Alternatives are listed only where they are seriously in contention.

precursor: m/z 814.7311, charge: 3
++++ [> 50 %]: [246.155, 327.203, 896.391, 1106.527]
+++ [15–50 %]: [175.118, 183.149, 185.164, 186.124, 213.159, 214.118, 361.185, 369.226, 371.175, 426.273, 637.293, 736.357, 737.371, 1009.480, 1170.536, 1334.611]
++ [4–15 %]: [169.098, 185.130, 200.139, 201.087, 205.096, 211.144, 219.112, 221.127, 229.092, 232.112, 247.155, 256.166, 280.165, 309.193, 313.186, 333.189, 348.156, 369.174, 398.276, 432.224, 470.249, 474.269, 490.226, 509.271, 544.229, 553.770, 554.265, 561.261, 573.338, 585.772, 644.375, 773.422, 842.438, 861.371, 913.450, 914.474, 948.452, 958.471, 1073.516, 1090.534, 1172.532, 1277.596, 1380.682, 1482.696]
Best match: IVNVFAESTFGGNPLC[+57.0215]VFEDAR (confidence 99%)
Chemical formula: C109H164N28O34S
Calculated mass: 2441.1685 Da
Error: +1.2 ppm
Explained intensity: 78%
Bonds covered: 17 of 21
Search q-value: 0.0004
From protein: Phenazine biosynthesis PhzC/PhzF protein (Rmet_0821, Q1LQ69)
Location: 27-48
Protein's organism: Cupriavidus metallidurans
Matched peaks: 175.118 y1 | 183.149 internal PL-CO | 185.164 a2 | 186.124 internal VN-CO | 201.087 internal AE | 205.096 internal FG | 211.144 internal PL | 213.159 b2 | 214.118 internal VN | 219.112 internal FA | 229.092 internal GGN | 246.155 y2 | 309.193 b3-H2O | 313.186 internal VNV | 327.203 b3 | 348.156 internal FAE | 361.185 y3 | 371.175 internal PLC[+57.0215] | 398.276 a4 | 426.273 b4 | 432.224 internal NVFA | 490.226 y4 | 553.770 y9++ | 573.338 b5 | 637.293 y5 | 644.375 b6 | 736.357 y6 | 773.422 b7 | 842.438 b8-H2O | 896.391 y7 | 1009.480 y8 | 1106.527 y9 | 1277.596 y11 | 1334.611 y12

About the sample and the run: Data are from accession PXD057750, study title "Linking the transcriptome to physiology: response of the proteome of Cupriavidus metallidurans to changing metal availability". Biological source: Cupriavidus metallidurans CH34. For digestion, trypsin was used. The instrument in this experiment was Orbitrap Exploris 480; ions were fragmented by HCD.